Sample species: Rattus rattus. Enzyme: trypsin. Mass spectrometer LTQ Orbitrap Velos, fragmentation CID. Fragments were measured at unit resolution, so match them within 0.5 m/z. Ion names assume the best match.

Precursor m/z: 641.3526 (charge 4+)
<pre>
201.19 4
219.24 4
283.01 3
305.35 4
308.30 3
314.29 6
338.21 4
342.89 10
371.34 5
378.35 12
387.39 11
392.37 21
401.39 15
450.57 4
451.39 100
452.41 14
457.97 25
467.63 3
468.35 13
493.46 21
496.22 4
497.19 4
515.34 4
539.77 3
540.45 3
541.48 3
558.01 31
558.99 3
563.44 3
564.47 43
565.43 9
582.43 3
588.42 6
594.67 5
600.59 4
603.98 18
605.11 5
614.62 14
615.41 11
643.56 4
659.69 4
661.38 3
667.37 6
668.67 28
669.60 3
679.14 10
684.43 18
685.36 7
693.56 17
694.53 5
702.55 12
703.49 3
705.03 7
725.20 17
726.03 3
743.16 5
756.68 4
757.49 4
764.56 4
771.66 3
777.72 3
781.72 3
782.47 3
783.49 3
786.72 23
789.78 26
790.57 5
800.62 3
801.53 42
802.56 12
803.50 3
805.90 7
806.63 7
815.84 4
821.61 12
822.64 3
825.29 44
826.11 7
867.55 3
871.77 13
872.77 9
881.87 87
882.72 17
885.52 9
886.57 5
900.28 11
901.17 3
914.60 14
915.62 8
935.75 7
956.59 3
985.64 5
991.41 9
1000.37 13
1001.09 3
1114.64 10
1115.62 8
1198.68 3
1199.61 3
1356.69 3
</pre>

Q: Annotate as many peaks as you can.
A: 451.39 is y1, 881.87 is y14²⁺, 825.29 is y13²⁺, 564.47 is y2, 801.53 is b4, 558.01 is b7²⁺, 668.67 is y10²⁺, 789.78 is y12²⁺, 457.97 is b5²⁺, 786.72 is b11²⁺, 493.46 is b6²⁺, 603.98 is y9²⁺, 684.43 is b3-H2O, 693.56 is y3, 725.20 is y11²⁺, 401.39 is b4²⁺, 614.62 is b8²⁺, 914.60 is b5, 452.41 is y1 iso1, 1000.37 is b16²⁺, 468.35 is b1, 871.77 is b13²⁺, 702.55 is b3, 802.56 is b4 iso1, 821.61 is y5, 900.28 is b14²⁺, 679.14 is b9²⁺, 1114.64 is b7, 565.43 is y2 iso1, 1115.62 is b7 iso1, 915.62 is b5 iso1, 685.36 is b3-H2O iso1, 985.64 is b6, 694.53 is y3 iso1, 764.56 is y4, 783.49 is b4-H2O, 703.49 is b3 iso1, 822.64 is y5 iso1

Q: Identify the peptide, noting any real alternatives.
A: [+304.2054]-YM[+15.9949]SVIAELEQSGLGAELK[+304.2054]
Match confidence: 99%
Other candidates: nothing close

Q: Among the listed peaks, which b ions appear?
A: b1, b3, b4, b5, b6, b7, b8, b9, b11, b13, b14 and b16.

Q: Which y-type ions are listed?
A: y1, y2, y3, y4, y5, y9, y10, y11, y12, y13 and y14.

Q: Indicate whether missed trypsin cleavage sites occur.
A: None present.

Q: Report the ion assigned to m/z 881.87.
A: The m/z 881.87 peak is y14²⁺, meaning the last 14 residues (IAELEQSGLGAELK), charge 2+.